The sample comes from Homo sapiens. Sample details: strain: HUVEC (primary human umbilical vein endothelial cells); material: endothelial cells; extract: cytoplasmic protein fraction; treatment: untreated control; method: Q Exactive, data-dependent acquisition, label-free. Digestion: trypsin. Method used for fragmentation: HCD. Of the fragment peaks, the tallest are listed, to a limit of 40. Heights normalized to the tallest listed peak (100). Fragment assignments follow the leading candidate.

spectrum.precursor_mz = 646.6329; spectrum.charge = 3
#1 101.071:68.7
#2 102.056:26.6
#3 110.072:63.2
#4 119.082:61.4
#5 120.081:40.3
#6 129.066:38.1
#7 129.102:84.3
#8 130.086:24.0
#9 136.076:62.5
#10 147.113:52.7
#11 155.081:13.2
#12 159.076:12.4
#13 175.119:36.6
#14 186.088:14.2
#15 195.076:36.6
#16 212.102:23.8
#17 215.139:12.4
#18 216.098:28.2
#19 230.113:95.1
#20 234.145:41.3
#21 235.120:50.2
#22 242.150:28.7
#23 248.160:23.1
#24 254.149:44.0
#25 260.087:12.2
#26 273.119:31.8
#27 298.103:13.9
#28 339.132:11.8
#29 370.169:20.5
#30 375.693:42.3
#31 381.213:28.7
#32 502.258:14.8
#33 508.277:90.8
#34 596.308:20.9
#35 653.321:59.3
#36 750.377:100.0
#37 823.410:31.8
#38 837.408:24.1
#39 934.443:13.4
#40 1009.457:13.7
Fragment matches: immonium Q 101.07, immonium E 102.06, immonium F 120.08, y1-H2O 129.10, y1-NH3 130.09, y1 147.11, b2 159.08, int(GAG) 186.09, y2 234.15, b3-H2O 254.15, int(GDS) 260.09, int(QSG) 273.12, int(PGSQ) 370.17, y7 2+ 375.69, y3 381.21, y5 596.31, y6 653.32, y7 750.38, y8 837.41, y10 1009.46
Peptide: ASLQSGQEGAGDSPGSQFSK
Confidence: 0.90
Modifications: none | Source protein: Forkhead box protein O1 (FOXO1, Q12778) | Precursor neutral mass: 1936.877 Da | Stretches of unproven order: A1-S2, L3-A10, G11-D12, S16-Q17